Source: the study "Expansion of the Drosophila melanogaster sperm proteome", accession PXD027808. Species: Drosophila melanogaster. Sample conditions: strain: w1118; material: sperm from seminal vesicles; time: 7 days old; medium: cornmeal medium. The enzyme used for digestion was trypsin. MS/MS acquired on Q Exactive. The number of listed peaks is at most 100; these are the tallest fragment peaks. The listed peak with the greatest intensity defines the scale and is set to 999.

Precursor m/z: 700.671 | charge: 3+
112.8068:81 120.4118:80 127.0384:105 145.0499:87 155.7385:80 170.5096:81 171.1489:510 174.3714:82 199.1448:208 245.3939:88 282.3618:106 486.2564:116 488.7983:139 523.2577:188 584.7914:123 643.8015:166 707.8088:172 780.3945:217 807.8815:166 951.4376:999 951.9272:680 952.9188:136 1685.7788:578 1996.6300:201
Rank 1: VVSEASIQMDTQHPDSISR [0.90]
Mods: none
Elemental formula: C86H142N26O33S
Theoretical neutral mass: 2098.9953 Da
Share of listed intensity explained: 51%
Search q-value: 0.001
Observed mass: 2098.991 Da
Marked peaks:
mz,ion
643.8015,y11²⁺
807.8815,y14²⁺
1685.7788,y15
951.4376,y17²⁺
199.1448,b2
486.2564,b5
171.1489,a2